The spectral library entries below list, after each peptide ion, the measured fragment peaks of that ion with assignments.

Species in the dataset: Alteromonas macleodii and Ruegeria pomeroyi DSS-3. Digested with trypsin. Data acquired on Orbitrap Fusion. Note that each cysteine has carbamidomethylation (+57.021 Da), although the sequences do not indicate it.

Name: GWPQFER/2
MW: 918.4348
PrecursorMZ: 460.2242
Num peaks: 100
155.081 7
157.133 5
158.093 7 y1-NH3
159.091 10 imm W
162.091 3
170.059 5
171.091 4
171.112 3
172.071 3
175.119 45 y1
183.113 3
183.149 3
185.165 4
187.072 2
187.086 29
191.117 13
198.124 5
199.087 5
199.180 6
201.086 4
201.123 4
205.097 3
207.113 7
211.144 3
212.139 2
216.113 39 a2
217.135 2
219.113 10
221.091 3
226.118 19
228.134 3
231.112 13
235.108 3
239.150 3
240.134 3
244.109 18 b2
245.076 3
246.155 3
246.181 7
255.145 5
257.160 4
258.108 3
269.124 3
272.172 5
274.187 8
276.134 31
302.113 3
302.150 4
304.160 5 y2
309.191 3
315.129 5
319.176 4
321.158 3
329.193 5
330.161 11 y5-NH3^2
338.674 44 y5^2
347.170 7
352.197 9
357.213 3
359.240 4
369.224 14
373.186 4 int PQF
378.177 4
387.271 17
409.217 7
426.245 52
431.156 7
433.169 4
434.204 3 y3-NH3
451.230 29 y3
457.254 4
467.269 4
472.324 3
478.194 3
490.252 7
500.357 4
502.228 4 int PQFE
552.360 7
561.278 5 y4-H2O
562.261 10 y4-NH3
569.376 23
573.313 63
579.287 30 y4
580.280 9
581.360 2
614.399 4
642.293 3
644.350 35
654.390 4
659.315 5 y5-NH3
671.421 8
676.338 100 y5
684.381 9
695.333 12
771.431 3
782.449 3
789.415 3
791.420 9
799.477 8
808.426 4
Match confidence: 0.99

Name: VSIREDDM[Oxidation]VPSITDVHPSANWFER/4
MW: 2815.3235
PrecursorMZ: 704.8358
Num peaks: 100
155.081 3
157.097 7
159.091 22 imm W
167.081 4
169.097 11 b2-H2O
171.112 3
173.091 3
173.128 7
175.119 27 y1
185.092 12
185.164 3
187.107 3 b2
200.102 4
201.086 12
201.123 8
214.118 10
215.139 4
219.148 3
226.119 3 y3^2
232.075 7
232.111 10
237.123 8
244.091 3
254.149 4
258.108 7
272.104 7
277.118 6
288.203 60
289.133 11
306.160 14
317.130 5
322.187 3
329.145 3
334.156 12
363.113 3
382.170 3
400.180 7
402.236 4
403.232 14
423.702 6
432.177 3
435.718 8
481.716 9 b8^2
485.257 3
485.754 3
496.239 3
504.245 3
514.254 12
517.253 3
518.258 13
572.266 3 y9^2
585.952 4 y15^3
600.260 7
619.353 25
622.301 3
633.282 10
683.344 8 b6-NH3
700.353 3 b6
722.380 7
729.321 3
730.335 11
747.325 35
749.345 4
750.378 11
754.397 4
786.887 3
787.313 11
804.346 100
815.388 32 b7
828.395 4 b15-H2O^2
829.897 8 y14^2
835.395 7
846.398 24
863.352 7
869.414 9 y15-H2O^2
869.929 3
870.404 5
878.429 21 y15^2
878.928 28 y15^2+i
886.391 3
898.407 7
899.429 6
903.418 34
906.399 3
909.419 7 y7
962.423 24 b8
969.489 4
977.431 6
978.445 8
1006.473 63 y8
1033.492 13 b19^2
1061.490 12 b9
1063.446 24
1134.482 16
1135.484 16
1143.531 13 y9
1237.708 8
1242.583 4
1265.523 10
1458.687 3 y12
Match confidence: 0.99

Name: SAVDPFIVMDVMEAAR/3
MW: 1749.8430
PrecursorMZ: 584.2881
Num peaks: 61
155.117 11
157.133 4
158.092 10 y1-NH3
159.076 32 b2
159.088 4
169.097 2
175.119 34 y1
185.164 2
187.107 13 int VD-CO
197.128 3
201.123 2
203.121 14 int VM-CO
213.087 5 int DP
213.123 3
215.102 9 int VD
215.138 2
217.133 36 int PF-CO
219.079 4 int MD-CO
229.130 5 y2-NH3
231.115 6 int VM
233.165 3 int FI-CO
245.128 55 int PF
245.151 4
246.156 14 y2
247.074 23 int MD
258.143 4 b3
261.090 9 int ME
261.123 3
261.159 4 int FI
300.167 4 y3-NH3
317.192 39 y3
330.215 4
332.126 5 int MEA
332.162 3
346.142 27 int VMD
358.212 33 int PFI
360.155 28 int DPF
373.172 13 b4
385.185 3
429.285 3
445.246 5
446.236 46 y4
457.281 9 int PFIV
470.226 5 b5
473.240 18 int DPFI
560.249 4 y5-NH3
572.308 10
577.276 100 y5
579.277 5
599.287 9 b6-H2O
613.299 4
617.291 26 b6
676.345 58 y6
703.345 10 int PFIVMD
712.364 4 b7-H2O
730.373 38 b7
791.370 81 y7
829.451 9 b8
922.410 65 y8
1021.477 29 y9
1134.566 10 y10
Match confidence: 0.99